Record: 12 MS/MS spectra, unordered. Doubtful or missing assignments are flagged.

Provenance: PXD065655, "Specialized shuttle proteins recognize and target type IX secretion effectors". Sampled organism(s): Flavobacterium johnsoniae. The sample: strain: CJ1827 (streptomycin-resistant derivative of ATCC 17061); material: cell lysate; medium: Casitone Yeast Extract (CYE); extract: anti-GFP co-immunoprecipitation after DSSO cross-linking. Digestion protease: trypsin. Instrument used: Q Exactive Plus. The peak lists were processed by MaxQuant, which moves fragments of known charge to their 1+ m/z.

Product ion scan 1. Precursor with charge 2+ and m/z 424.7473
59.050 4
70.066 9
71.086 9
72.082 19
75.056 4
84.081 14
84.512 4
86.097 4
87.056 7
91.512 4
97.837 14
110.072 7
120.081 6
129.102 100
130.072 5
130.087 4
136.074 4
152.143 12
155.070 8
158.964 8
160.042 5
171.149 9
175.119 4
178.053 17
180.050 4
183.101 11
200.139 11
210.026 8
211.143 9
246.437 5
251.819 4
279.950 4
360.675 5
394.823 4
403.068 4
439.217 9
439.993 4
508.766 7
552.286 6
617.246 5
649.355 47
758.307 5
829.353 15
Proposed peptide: AKPLYEK (0.35)
What each peak is:
59.050 4 n/a
70.066 9 immonium P
71.086 9 n/a
72.082 19 n/a
75.056 4 n/a
84.081 14 immonium K-NH3
84.512 4 n/a
86.097 4 immonium L/I
87.056 7 n/a
91.512 4 n/a
97.837 14 n/a
110.072 7 n/a
120.081 6 n/a
129.102 100 y1-H2O
130.072 5 n/a
130.087 4 y1-NH3
136.074 4 immonium Y
152.143 12 n/a
155.070 8 n/a
158.964 8 n/a
160.042 5 n/a
171.149 9 n/a
175.119 4 n/a
178.053 17 n/a
180.050 4 n/a
183.101 11 n/a
200.139 11 b2
210.026 8 n/a
211.143 9 n/a
246.437 5 n/a
251.819 4 n/a
279.950 4 n/a
360.675 5 n/a
394.823 4 n/a
403.068 4 n/a
439.217 9 y3
439.993 4 n/a
508.766 7 n/a
552.286 6 n/a
617.246 5 n/a
649.355 47 y5
758.307 5 n/a
829.353 15 n/a

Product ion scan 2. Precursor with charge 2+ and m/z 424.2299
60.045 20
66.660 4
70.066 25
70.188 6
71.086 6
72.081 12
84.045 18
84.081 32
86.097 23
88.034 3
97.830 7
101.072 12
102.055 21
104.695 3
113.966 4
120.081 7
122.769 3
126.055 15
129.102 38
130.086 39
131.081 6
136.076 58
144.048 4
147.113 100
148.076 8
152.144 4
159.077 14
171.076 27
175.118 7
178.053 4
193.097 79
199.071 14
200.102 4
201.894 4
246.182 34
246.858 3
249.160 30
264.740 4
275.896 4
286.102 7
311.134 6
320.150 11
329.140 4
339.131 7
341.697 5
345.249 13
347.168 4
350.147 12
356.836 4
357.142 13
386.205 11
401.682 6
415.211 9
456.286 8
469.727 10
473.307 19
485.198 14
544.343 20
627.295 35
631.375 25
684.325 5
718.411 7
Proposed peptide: ESSAQVVK (0.99)
Error: +0.6 ppm; Explained intensity: 50%
What each peak is:
60.045 20 immonium S
66.660 4 n/a
70.066 25 n/a
70.188 6 n/a
71.086 6 n/a
72.081 12 immonium V
84.045 18 immonium E-H2O
84.081 32 immonium K-NH3
86.097 23 n/a
88.034 3 n/a
97.830 7 n/a
101.072 12 immonium Q
102.055 21 a1
104.695 3 n/a
113.966 4 n/a
120.081 7 n/a
122.769 3 n/a
126.055 15 n/a
129.102 38 y1-H2O
130.086 39 y1-NH3
131.081 6 n/a
136.076 58 n/a
144.048 4 n/a
147.113 100 y1
148.076 8 n/a
152.144 4 n/a
159.077 14 n/a
171.076 27 n/a
175.118 7 n/a
178.053 4 n/a
193.097 79 n/a
199.071 14 b2-H2O
200.102 4 n/a
201.894 4 n/a
246.182 34 y2
246.858 3 n/a
249.160 30 n/a
264.740 4 n/a
275.896 4 n/a
286.102 7 b3-H2O
311.134 6 n/a
320.150 11 n/a
329.140 4 n/a
339.131 7 n/a
341.697 5 n/a
345.249 13 y3
347.168 4 n/a
350.147 12 n/a
356.836 4 n/a
357.142 13 b4-H2O
386.205 11 internal SAQV
401.682 6 n/a
415.211 9 n/a
456.286 8 y4-NH3
469.727 10 n/a
473.307 19 y4
485.198 14 b5-H2O
544.343 20 y5
627.295 35 n/a
631.375 25 y6
684.325 5 b7-NH3
718.411 7 y7

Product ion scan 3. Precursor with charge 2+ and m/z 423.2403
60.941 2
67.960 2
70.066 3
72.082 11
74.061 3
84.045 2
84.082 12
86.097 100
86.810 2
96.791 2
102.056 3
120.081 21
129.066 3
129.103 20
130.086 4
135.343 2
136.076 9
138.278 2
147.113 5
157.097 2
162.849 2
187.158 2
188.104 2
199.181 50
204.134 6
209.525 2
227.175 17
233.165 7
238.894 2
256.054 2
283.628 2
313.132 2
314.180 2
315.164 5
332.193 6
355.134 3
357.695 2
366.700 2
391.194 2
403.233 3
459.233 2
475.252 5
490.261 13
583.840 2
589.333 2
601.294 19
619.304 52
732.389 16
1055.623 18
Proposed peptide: LLEGTQGK (0.99)
Error: +0.7 ppm; Explained intensity: 74%
What each peak is:
60.941 2 n/a
67.960 2 n/a
70.066 3 n/a
72.082 11 n/a
74.061 3 immonium T
84.045 2 immonium E-H2O
84.082 12 immonium K-NH3
86.097 100 immonium L/I
86.810 2 n/a
96.791 2 n/a
102.056 3 immonium E
120.081 21 n/a
129.066 3 n/a
129.103 20 y1-H2O
130.086 4 y1-NH3
135.343 2 n/a
136.076 9 n/a
138.278 2 n/a
147.113 5 y1
157.097 2 n/a
162.849 2 n/a
187.158 2 n/a
188.104 2 n/a
199.181 50 a2
204.134 6 y2
209.525 2 n/a
227.175 17 b2
233.165 7 n/a
238.894 2 n/a
256.054 2 n/a
283.628 2 n/a
313.132 2 n/a
314.180 2 y3-H2O
315.164 5 y3-NH3
332.193 6 y3
355.134 3 n/a
357.695 2 y7-H2O²⁺
366.700 2 y7²⁺
391.194 2 n/a
403.233 3 n/a
459.233 2 n/a
475.252 5 n/a
490.261 13 y5
583.840 2 n/a
589.333 2 n/a
601.294 19 y6-H2O
619.304 52 y6
732.389 16 y7
1055.623 18 n/a

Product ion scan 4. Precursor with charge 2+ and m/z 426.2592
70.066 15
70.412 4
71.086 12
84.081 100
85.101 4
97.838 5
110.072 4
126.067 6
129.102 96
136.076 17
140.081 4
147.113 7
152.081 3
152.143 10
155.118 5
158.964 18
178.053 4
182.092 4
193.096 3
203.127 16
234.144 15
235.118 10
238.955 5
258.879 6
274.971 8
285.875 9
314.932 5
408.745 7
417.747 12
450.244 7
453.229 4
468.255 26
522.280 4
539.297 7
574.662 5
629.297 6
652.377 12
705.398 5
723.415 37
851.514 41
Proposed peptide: KALAPHSK (0.90) / KAIAPHSK (0.10)
Leucine and isoleucine cannot be told apart here.
Error: +1.6 ppm; Explained intensity: 67%
What each peak is for the leading candidate:
70.066 15 immonium P
70.412 4 n/a
71.086 12 n/a
84.081 100 immonium K-NH3
85.101 4 n/a
97.838 5 n/a
110.072 4 immonium H
126.067 6 n/a
129.102 96 y1-H2O
136.076 17 n/a
140.081 4 n/a
147.113 7 y1
152.081 3 n/a
152.143 10 n/a
155.118 5 n/a
158.964 18 n/a
178.053 4 n/a
182.092 4 n/a
193.096 3 n/a
203.127 16 n/a
234.144 15 y2
235.118 10 n/a
238.955 5 n/a
258.879 6 n/a
274.971 8 n/a
285.875 9 n/a
314.932 5 n/a
408.745 7 n/a
417.747 12 prec-NH3²⁺
450.244 7 y4-H2O
453.229 4 n/a
468.255 26 y4
522.280 4 n/a
539.297 7 y5
574.662 5 n/a
629.297 6 n/a
652.377 12 y6
705.398 5 b7
723.415 37 y7
851.514 41 prec

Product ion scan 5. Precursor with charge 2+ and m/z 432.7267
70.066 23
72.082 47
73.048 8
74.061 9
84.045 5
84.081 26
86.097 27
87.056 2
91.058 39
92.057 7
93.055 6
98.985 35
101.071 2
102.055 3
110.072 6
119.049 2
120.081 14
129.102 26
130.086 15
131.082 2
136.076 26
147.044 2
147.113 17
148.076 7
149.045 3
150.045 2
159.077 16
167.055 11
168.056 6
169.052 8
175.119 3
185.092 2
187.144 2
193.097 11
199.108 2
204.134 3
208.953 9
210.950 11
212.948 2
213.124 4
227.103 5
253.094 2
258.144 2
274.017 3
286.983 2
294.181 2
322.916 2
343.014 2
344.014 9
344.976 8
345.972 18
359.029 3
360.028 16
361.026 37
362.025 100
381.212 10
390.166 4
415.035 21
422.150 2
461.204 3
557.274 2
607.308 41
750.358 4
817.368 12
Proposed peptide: TGVPEYAK (0.90)
Error: -0.0 ppm; Explained intensity: 36%; Species: Flavobacterium johnsoniae
What each peak is:
70.066 23 immonium P
72.082 47 immonium V
73.048 8 n/a
74.061 9 a1
84.045 5 immonium E-H2O
84.081 26 immonium K-NH3
86.097 27 n/a
87.056 2 n/a
91.058 39 n/a
92.057 7 n/a
93.055 6 n/a
98.985 35 n/a
101.071 2 n/a
102.055 3 immonium E
110.072 6 n/a
119.049 2 n/a
120.081 14 n/a
129.102 26 y1-H2O
130.086 15 y1-NH3
131.082 2 a2
136.076 26 immonium Y
147.044 2 n/a
147.113 17 y1
148.076 7 n/a
149.045 3 n/a
150.045 2 n/a
159.077 16 b2
167.055 11 n/a
168.056 6 n/a
169.052 8 n/a
175.119 3 n/a
185.092 2 n/a
187.144 2 n/a
193.097 11 n/a
199.108 2 n/a
204.134 3 n/a
208.953 9 n/a
210.950 11 n/a
212.948 2 n/a
213.124 4 n/a
227.103 5 n/a
253.094 2 n/a
258.144 2 b3
274.017 3 n/a
286.983 2 n/a
294.181 2 n/a
322.916 2 n/a
343.014 2 n/a
344.014 9 n/a
344.976 8 n/a
345.972 18 n/a
359.029 3 n/a
360.028 16 n/a
361.026 37 n/a
362.025 100 n/a
381.212 10 y3
390.166 4 internal PEY
415.035 21 n/a
422.150 2 n/a
461.204 3 internal PEYA
557.274 2 n/a
607.308 41 y5
750.358 4 n/a
817.368 12 n/a

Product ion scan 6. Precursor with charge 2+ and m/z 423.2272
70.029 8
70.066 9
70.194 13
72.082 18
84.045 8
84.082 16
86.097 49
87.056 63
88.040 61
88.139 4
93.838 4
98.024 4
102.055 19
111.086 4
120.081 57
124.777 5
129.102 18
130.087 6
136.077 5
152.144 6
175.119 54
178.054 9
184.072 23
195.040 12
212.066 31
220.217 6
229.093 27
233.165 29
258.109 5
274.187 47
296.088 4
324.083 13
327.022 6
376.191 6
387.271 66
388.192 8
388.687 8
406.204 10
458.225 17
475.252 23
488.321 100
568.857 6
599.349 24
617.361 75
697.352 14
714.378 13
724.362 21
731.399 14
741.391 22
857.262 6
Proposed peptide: NNETLVR (0.99)
Error: -0.5 ppm; Explained intensity: 58%
What each peak is:
70.029 8 n/a
70.066 9 n/a
70.194 13 n/a
72.082 18 immonium V
84.045 8 immonium E-H2O
84.082 16 n/a
86.097 49 immonium L/I
87.056 63 a1
88.040 61 n/a
88.139 4 n/a
93.838 4 n/a
98.024 4 n/a
102.055 19 immonium E
111.086 4 n/a
120.081 57 n/a
124.777 5 n/a
129.102 18 n/a
130.087 6 n/a
136.077 5 n/a
152.144 6 n/a
175.119 54 y1
178.054 9 n/a
184.072 23 n/a
195.040 12 n/a
212.066 31 b2-NH3
220.217 6 n/a
229.093 27 b2
233.165 29 n/a
258.109 5 n/a
274.187 47 y2
296.088 4 n/a
324.083 13 n/a
327.022 6 n/a
376.191 6 n/a
387.271 66 y3
388.192 8 n/a
388.687 8 n/a
406.204 10 n/a
458.225 17 internal NETL
475.252 23 n/a
488.321 100 y4
568.857 6 n/a
599.349 24 y5-H2O
617.361 75 y5
697.352 14 n/a
714.378 13 y6-NH3
724.362 21 n/a
731.399 14 y6
741.391 22 n/a
857.262 6 n/a

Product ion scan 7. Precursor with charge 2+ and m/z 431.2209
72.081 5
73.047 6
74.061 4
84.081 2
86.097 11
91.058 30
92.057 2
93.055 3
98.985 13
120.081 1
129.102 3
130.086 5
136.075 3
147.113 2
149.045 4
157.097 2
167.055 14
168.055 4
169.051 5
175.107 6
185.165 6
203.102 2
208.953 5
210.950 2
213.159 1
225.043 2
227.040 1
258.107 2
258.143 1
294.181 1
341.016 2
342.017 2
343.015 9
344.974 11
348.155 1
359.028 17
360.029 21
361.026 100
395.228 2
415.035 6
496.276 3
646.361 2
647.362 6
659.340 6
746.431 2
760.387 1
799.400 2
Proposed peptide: TTYTTFK (0.90)
Error: -0.9 ppm; Explained intensity: 12%; Species: Flavobacterium johnsoniae
What each peak is:
72.081 5 n/a
73.047 6 n/a
74.061 4 a1
84.081 2 immonium K-NH3
86.097 11 n/a
91.058 30 n/a
92.057 2 n/a
93.055 3 n/a
98.985 13 n/a
120.081 1 immonium F
129.102 3 y1-H2O
130.086 5 y1-NH3
136.075 3 immonium Y
147.113 2 y1
149.045 4 n/a
157.097 2 n/a
167.055 14 n/a
168.055 4 n/a
169.051 5 n/a
175.107 6 a2
185.165 6 n/a
203.102 2 b2
208.953 5 n/a
210.950 2 n/a
213.159 1 n/a
225.043 2 n/a
227.040 1 n/a
258.107 2 n/a
258.143 1 n/a
294.181 1 y2
341.016 2 n/a
342.017 2 n/a
343.015 9 n/a
344.974 11 n/a
348.155 1 b3-H2O
359.028 17 n/a
360.029 21 n/a
361.026 100 n/a
395.228 2 y3
415.035 6 n/a
496.276 3 y4
646.361 2 n/a
647.362 6 n/a
659.340 6 y5
746.431 2 n/a
760.387 1 y6
799.400 2 n/a

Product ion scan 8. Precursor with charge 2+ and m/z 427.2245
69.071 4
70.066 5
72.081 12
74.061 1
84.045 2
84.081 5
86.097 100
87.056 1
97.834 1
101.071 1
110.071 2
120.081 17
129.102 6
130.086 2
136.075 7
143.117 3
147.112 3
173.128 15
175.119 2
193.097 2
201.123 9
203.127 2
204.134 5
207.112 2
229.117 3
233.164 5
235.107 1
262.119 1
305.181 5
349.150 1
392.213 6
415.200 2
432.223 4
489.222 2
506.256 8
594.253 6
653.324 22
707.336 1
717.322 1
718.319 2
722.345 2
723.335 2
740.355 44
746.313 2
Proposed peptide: ISFNSTGK (0.99)
Error: +0.4 ppm; Explained intensity: 79%; Species: Flavobacterium johnsoniae
What each peak is:
69.071 4 n/a
70.066 5 n/a
72.081 12 n/a
74.061 1 immonium T
84.045 2 n/a
84.081 5 immonium K-NH3
86.097 100 immonium L/I
87.056 1 immonium N
97.834 1 n/a
101.071 1 n/a
110.071 2 n/a
120.081 17 immonium F
129.102 6 y1-H2O
130.086 2 y1-NH3
136.075 7 n/a
143.117 3 n/a
147.112 3 y1
173.128 15 a2
175.119 2 n/a
193.097 2 n/a
201.123 9 b2
203.127 2 n/a
204.134 5 y2
207.112 2 internal SF-CO
229.117 3 n/a
233.164 5 n/a
235.107 1 internal SF
262.119 1 internal FN
305.181 5 y3
349.150 1 internal SFN
392.213 6 y4
415.200 2 n/a
432.223 4 n/a
489.222 2 n/a
506.256 8 y5
594.253 6 n/a
653.324 22 y6
707.336 1 b7
717.322 1 n/a
718.319 2 n/a
722.345 2 y7-H2O
723.335 2 y7-NH3
740.355 44 y7
746.313 2 n/a

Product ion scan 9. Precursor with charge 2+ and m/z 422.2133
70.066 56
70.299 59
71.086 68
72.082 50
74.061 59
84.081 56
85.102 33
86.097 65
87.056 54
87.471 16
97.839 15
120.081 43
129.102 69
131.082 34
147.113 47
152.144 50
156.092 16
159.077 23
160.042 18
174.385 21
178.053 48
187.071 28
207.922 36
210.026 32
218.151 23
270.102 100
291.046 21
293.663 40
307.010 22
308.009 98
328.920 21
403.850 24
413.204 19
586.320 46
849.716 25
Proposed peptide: ADAPAAEAK (0.75)
What each peak is:
70.066 56 immonium P
70.299 59 n/a
71.086 68 n/a
72.082 50 n/a
74.061 59 n/a
84.081 56 immonium K-NH3
85.102 33 n/a
86.097 65 n/a
87.056 54 n/a
87.471 16 n/a
97.839 15 n/a
120.081 43 n/a
129.102 69 y1-H2O
131.082 34 n/a
147.113 47 y1
152.144 50 n/a
156.092 16 n/a
159.077 23 a2
160.042 18 n/a
174.385 21 n/a
178.053 48 n/a
187.071 28 b2
207.922 36 n/a
210.026 32 n/a
218.151 23 y2
270.102 100 n/a
291.046 21 n/a
293.663 40 y6²⁺
307.010 22 n/a
308.009 98 n/a
328.920 21 n/a
403.850 24 n/a
413.204 19 prec-H2O²⁺
586.320 46 y6
849.716 25 n/a

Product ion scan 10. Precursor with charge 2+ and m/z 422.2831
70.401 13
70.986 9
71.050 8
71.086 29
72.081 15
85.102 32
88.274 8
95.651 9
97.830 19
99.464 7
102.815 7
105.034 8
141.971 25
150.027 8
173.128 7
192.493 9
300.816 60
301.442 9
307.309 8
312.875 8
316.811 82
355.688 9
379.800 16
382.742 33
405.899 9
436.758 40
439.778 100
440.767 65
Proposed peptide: no reliable match

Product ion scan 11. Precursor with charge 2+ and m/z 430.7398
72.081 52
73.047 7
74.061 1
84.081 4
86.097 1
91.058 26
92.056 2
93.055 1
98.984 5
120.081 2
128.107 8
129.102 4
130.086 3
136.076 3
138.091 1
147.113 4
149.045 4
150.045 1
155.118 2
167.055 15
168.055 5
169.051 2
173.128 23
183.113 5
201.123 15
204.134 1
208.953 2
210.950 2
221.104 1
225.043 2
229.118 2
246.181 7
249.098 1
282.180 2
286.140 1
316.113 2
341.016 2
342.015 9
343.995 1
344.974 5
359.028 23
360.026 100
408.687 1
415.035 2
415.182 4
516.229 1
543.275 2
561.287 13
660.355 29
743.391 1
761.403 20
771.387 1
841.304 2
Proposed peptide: VTVEGEVK (0.90)
Error: -0.1 ppm; Explained intensity: 45%
What each peak is:
72.081 52 immonium V
73.047 7 n/a
74.061 1 immonium T
84.081 4 immonium K-NH3
86.097 1 n/a
91.058 26 n/a
92.056 2 n/a
93.055 1 n/a
98.984 5 n/a
120.081 2 n/a
128.107 8 n/a
129.102 4 y1-H2O
130.086 3 y1-NH3
136.076 3 n/a
138.091 1 n/a
147.113 4 y1
149.045 4 n/a
150.045 1 n/a
155.118 2 n/a
167.055 15 n/a
168.055 5 n/a
169.051 2 n/a
173.128 23 a2
183.113 5 b2-H2O
201.123 15 b2
204.134 1 n/a
208.953 2 n/a
210.950 2 n/a
221.104 1 n/a
225.043 2 n/a
229.118 2 internal VE
246.181 7 y2
249.098 1 n/a
282.180 2 b3-H2O
286.140 1 internal VEG
316.113 2 internal EGE
341.016 2 n/a
342.015 9 n/a
343.995 1 n/a
344.974 5 n/a
359.028 23 n/a
360.026 100 n/a
408.687 1 n/a
415.035 2 n/a
415.182 4 internal VEGE
516.229 1 n/a
543.275 2 y5-H2O
561.287 13 y5
660.355 29 y6
743.391 1 y7-H2O
761.403 20 y7
771.387 1 n/a
841.304 2 n/a

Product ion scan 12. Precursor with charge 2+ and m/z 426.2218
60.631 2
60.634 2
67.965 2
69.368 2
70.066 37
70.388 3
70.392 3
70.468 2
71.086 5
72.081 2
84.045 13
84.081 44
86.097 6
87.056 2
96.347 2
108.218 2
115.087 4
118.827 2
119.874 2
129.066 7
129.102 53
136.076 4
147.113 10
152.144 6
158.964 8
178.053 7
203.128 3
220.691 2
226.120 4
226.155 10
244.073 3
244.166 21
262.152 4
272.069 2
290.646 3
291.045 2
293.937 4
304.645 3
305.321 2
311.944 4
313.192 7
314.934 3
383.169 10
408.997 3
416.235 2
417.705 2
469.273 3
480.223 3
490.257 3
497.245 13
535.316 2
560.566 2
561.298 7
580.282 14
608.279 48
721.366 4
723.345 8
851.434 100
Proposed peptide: no confident match